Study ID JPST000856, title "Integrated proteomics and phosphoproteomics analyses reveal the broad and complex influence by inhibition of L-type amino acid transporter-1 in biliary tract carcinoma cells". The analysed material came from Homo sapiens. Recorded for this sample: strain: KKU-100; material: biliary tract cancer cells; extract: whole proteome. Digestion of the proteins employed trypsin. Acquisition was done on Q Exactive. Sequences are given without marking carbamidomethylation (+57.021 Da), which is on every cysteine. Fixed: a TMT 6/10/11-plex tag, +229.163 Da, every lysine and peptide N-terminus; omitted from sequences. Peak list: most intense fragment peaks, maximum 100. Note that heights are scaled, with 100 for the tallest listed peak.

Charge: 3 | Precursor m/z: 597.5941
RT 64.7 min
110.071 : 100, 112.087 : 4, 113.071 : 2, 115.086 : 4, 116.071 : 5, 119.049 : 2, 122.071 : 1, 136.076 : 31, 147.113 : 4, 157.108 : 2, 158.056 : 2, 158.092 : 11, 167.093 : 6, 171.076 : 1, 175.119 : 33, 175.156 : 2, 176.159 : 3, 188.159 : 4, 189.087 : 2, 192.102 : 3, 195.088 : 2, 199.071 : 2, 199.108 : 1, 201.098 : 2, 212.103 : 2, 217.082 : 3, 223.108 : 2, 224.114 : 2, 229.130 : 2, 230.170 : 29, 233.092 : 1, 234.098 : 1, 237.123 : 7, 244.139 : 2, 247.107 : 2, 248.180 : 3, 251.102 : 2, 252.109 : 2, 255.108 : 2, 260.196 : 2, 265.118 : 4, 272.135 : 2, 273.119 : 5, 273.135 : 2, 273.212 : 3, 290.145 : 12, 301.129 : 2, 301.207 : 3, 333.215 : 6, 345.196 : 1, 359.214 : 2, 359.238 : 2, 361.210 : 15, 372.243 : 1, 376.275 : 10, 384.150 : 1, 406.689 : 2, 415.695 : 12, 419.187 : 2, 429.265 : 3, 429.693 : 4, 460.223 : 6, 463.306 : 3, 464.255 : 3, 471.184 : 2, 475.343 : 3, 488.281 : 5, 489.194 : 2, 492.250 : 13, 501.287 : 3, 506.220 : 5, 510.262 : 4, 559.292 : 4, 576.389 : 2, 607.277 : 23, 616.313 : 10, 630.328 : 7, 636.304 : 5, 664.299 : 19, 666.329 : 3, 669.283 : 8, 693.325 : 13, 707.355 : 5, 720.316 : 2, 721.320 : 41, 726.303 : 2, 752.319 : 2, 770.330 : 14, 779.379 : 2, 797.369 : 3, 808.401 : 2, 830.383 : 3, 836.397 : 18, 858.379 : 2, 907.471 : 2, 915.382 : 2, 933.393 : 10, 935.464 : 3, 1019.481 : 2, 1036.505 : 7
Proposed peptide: MMN[+0.9840]GGHYTYSEN[+0.9840]R
ID confidence: 99%
Other candidates: nothing close
Modified residues: deamidation on N3 and deamidation on N12; Molecular formula: C72[13C]4H112N19[15N]O26S2; Monoisotopic mass: 1789.7603 Da; Bond coverage: 12 of 12; Protein match: Parkinson disease protein 7 (PARK7, Q99497); Organism: Homo sapiens; Observed mass: 1789.760 Da; Order not fixed by the main ion series: none
Ions assigned: imm. H = 110.071, imm. R-NH3 = 112.087, imm. Y = 136.076, y1-H2O = 157.108, y1-NH3 = 158.092, internal GH-CO = 167.093, y1 = 175.119, internal SE-CO = 189.087, internal GH = 195.088, internal SE-H2O = 199.071, internal SE = 217.082, internal YS-CO = 223.108, cleaved tag = 230.170, internal YS-H2O = 233.092, internal YT-CO = 237.123, internal YT-H2O = 247.107, internal YS = 251.102, internal GGH = 252.109, internal YT = 265.118, y2-H2O = 272.135, y2-NH3 = 273.119, internal HY-CO = 273.135, y2 = 290.145, internal HY = 301.129, a1 = 333.215, b1 = 361.210, y3 = 419.187, b6 2+ = 429.693, a2 = 464.255, y4-NH3 = 489.194, b2 = 492.250, y4 = 506.220, b3 = 607.277, a4 = 636.304, b4 = 664.299, y5 = 669.283, a5 = 693.325, b5 = 721.320, y6-H2O = 752.319, y6 = 770.330, a6 = 830.383, b6 = 858.379, y7-H2O = 915.382, y7 = 933.393